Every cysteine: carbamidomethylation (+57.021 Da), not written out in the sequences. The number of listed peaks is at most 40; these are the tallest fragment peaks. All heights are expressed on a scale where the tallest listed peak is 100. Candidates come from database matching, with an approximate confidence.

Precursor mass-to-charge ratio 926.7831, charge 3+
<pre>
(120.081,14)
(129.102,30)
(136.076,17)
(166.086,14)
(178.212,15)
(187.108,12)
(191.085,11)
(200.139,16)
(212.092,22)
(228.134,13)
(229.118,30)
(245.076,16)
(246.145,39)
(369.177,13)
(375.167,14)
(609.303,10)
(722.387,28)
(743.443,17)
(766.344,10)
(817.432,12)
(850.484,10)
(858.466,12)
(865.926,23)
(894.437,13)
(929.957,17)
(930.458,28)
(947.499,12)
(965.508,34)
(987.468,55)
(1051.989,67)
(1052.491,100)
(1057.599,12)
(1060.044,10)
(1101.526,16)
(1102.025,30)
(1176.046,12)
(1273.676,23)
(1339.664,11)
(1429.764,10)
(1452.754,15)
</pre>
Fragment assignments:
120.081 → immonium F
136.076 → immonium Y
228.134 → y2-H2O+
229.118 → y2-NH3+
245.076 → int. DE
246.145 → y2+
375.167 → int. PNY
609.303 → b5+
722.387 → b6+
766.344 → int. PNYLYD
850.484 → b7+
865.926 → b14++
894.437 → b15++
929.957 → b16++
930.458 → b16++ isotope
947.499 → b8-H2O+
965.508 → b8+
987.468 → b17++
1051.989 → b18++
1052.491 → b18++ isotope
1101.526 → b19++
1102.025 → b19++ isotope
1339.664 → b11+
1452.754 → b12+
Top hit: KGEFFIKDPNYLYDGADEVM[Oxidation]AINI
Match confidence: 99%
Could also be: none
Modifications: oxidation on M20
Error: +0.6 ppm
Measured neutral mass: 2777.327 Da
Stretches of unproven order: K1-F5, P9-Y11, Y13-D14, M20-I22, N23-I24

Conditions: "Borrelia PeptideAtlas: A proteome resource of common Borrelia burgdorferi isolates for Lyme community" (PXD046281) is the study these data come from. This one is from Borreliella burgdorferi. The sample: run type: fraction series; strain: B31-5A4; extract: total proteome, high pH reversed-phase fractionation; fraction: fraction 3.